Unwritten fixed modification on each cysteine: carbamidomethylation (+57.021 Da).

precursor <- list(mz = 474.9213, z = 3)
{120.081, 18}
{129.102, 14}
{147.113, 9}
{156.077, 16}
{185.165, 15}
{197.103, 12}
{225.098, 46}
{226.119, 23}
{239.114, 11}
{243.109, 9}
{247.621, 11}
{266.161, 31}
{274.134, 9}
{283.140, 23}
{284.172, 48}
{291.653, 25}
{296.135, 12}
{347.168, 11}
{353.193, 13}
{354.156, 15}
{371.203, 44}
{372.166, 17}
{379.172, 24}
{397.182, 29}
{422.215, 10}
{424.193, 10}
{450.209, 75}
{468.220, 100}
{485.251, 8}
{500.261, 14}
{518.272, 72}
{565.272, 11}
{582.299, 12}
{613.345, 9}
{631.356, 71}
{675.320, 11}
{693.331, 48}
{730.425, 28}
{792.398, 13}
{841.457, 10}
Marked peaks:
m/z 468.220: b5
m/z 450.209: b5-18
m/z 518.272: y4
m/z 631.356: y5
m/z 284.172: y2
m/z 693.331: b7
m/z 225.098: internal-SH
m/z 371.203: y3
m/z 266.161: y2-18
m/z 397.182: b4
m/z 730.425: y6
m/z 379.172: b4-18
m/z 226.119: internal-PQ
m/z 283.140: b6^2+
m/z 120.081: immonium F
m/z 372.166: internal-FSH
m/z 354.156: internal-FSH-18
m/z 129.102: y1-18
m/z 500.261: y4-18
m/z 353.193: y3-18
m/z 792.398: b8
m/z 296.135: b3
m/z 197.103: internal-SH-28
m/z 239.114: internal-HT
m/z 675.320: b7-18
m/z 565.272: b6
m/z 347.168: b7^2+
m/z 841.457: y7-17
m/z 274.134: b6-18^2+
m/z 613.345: y5-18
m/z 147.113: y1
m/z 485.251: internal-LFSH
First choice: ASHTAPQVLFSHK
Est. probability: 0.99
Competing matches: nothing close
PTMs: none
Chemical formula: C64H99N19O18
Explained intensity: 89%
Cleavages seen: 10 of 12
Observed mass: 1421.742 Da
Residues whose order the peaks leave open: A1-H3

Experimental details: Enzymatic digestion was performed using trypsin. Spectrometer: Orbitrap Fusion.